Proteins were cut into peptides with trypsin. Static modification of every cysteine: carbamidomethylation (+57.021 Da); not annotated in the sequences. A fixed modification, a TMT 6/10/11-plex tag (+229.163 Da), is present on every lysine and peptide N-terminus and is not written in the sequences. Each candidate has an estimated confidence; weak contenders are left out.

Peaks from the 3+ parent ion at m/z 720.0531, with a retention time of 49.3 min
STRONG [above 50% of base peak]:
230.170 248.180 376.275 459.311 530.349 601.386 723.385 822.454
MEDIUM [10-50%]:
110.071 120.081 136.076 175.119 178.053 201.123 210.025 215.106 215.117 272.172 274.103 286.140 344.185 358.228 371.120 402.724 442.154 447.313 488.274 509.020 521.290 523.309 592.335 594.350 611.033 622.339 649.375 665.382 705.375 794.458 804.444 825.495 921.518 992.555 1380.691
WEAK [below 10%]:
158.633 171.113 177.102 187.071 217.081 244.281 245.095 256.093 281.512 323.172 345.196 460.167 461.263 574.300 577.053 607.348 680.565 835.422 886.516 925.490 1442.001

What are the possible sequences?
QYTTVVADTGDIAAM(+15.99)K (99%)

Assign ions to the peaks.
136.076 -> immonium Y, 230.170 -> tag ion, 256.093 -> internal DTG-H2O, 274.103 -> internal DTG, 286.140 -> internal VAD, 358.228 -> b1+, 376.275 -> y1+, 459.311 -> y2-CH4SO+, 521.290 -> b2+, 523.309 -> y2+, 530.349 -> y3-CH4SO+, 594.350 -> y3+, 601.386 -> y4-CH4SO+, 622.339 -> b3+, 665.382 -> y4+, 705.375 -> b4-H2O+, 723.385 -> b4+, 794.458 -> a5+, 804.444 -> b5-H2O+, 822.454 -> b5+, 886.516 -> y7-CH4SO+, 921.518 -> b6+, 992.555 -> b7+, 1380.691 -> b11+

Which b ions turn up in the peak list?
b1, b2, b3, b4, b5, b6, b7 and b11.

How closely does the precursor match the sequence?
Calculated m/z 720.0537 implies an error of -0.9 ppm.